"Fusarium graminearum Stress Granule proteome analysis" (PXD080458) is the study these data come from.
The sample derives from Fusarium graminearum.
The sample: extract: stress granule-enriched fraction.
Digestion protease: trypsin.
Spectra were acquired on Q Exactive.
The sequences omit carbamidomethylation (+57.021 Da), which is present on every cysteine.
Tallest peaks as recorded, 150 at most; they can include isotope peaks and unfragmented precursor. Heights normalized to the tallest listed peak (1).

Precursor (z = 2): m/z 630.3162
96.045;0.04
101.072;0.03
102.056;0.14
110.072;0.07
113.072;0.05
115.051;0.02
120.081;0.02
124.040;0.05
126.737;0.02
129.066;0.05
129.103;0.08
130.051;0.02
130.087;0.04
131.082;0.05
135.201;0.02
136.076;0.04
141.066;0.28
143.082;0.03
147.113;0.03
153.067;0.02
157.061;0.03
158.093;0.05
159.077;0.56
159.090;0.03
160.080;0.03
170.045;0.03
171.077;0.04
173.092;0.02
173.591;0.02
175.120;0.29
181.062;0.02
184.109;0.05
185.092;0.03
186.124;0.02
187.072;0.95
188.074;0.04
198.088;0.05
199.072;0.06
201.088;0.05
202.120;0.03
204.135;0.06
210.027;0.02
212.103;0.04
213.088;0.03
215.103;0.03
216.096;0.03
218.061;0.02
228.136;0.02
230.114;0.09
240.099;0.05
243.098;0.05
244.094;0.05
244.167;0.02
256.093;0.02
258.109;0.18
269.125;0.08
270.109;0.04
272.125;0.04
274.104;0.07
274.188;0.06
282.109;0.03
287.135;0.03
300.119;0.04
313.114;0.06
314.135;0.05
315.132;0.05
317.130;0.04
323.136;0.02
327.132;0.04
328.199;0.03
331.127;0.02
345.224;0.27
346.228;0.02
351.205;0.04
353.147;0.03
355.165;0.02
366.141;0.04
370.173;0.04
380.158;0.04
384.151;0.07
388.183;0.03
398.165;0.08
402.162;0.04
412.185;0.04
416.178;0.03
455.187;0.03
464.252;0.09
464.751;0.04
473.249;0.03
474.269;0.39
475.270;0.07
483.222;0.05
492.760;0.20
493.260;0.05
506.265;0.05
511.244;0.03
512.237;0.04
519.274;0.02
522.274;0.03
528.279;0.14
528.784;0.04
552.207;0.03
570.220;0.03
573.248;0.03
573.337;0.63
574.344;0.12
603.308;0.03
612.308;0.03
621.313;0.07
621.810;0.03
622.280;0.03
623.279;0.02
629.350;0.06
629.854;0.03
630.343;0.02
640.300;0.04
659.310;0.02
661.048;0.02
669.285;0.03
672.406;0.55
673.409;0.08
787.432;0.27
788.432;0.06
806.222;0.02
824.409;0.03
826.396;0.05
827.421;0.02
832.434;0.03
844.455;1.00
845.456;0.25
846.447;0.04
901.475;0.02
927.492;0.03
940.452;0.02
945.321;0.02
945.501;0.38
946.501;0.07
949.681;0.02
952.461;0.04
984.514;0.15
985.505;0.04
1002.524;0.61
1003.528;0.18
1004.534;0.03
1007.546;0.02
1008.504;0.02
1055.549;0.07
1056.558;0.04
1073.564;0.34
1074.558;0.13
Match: GEAGTGDVVEAVR
Assignment confidence: very high
Chemical formula: C51H86N16O21
Theoretical neutral mass: 1258.6153 Da
Precursor error: +2.0 ppm
Backbone bonds with an ion: 11 of 12
From protein: pyridoxal 5'-phosphate synthase (glutamine hydrolyzing) (FUG_LOCUS89294, A0A2H3HSR7)
Residues: 163-175
Organism: Gibberella zeae
Precursor neutral mass: 1258.618 Da
Residues the ladder does not order: G1-E2
Peak identities:
m/z 175.120: y1
m/z 274.188: y2
m/z 345.224: y3
m/z 474.269: y4
m/z 573.337: y5
m/z 672.406: y6
m/z 787.432: y7
m/z 844.455: y8
m/z 945.501: y9
m/z 1002.524: y10
m/z 1073.564: y11
m/z 187.072: b2
m/z 258.109: b3
m/z 315.132: b4
m/z 416.178: b5
m/z 158.093: y1-NH3
m/z 328.199: y3-NH3
m/z 827.421: y8-NH3
m/z 927.492: y9-H2O
m/z 464.252: y9-H2O++
m/z 984.514: y10-H2O
m/z 985.505: y10-NH3
m/z 492.760: y10-H2O++
m/z 1055.549: y11-H2O
m/z 528.279: y11-H2O++
m/z 240.099: b3-H2O
m/z 398.165: b5-H2O
m/z 455.187: b6-H2O
m/z 570.220: b7-H2O
m/z 669.285: b8-H2O
m/z 159.077: a2
m/z 230.114: a3
m/z 287.135: a4
m/z 388.183: a5
m/z 621.313: precursor-H2O++
m/z 101.072: int. AG-CO
m/z 129.066: int. AG
m/z 173.092: int. EA-CO
m/z 198.088: int. GTG-H2O
m/z 201.088: int. EA
m/z 215.103: int. DV
m/z 216.096: int. GTG
m/z 256.093: int. TGD-H2O
m/z 272.125: int. GDV
m/z 274.104: int. TGD
m/z 331.127: int. GTGD
m/z 102.056: Imm-E
m/z 160.080: a2 iso1
m/z 188.074: b2 iso1
m/z 346.228: y3 iso1
m/z 464.751: y9-H2O++ iso1
m/z 475.270: y4 iso1
m/z 493.260: y10-H2O++ iso1
m/z 528.784: y11-H2O++ iso1
m/z 574.344: y5 iso1
m/z 621.810: precursor-H2O++ iso1
m/z 673.409: y6 iso1
m/z 788.432: y7 iso1
m/z 845.456: y8 iso1
m/z 946.501: y9 iso1
m/z 1003.528: y10 iso1
m/z 1004.534: y10 iso2
m/z 1056.558: y11-H2O iso1
m/z 1074.558: y11 iso1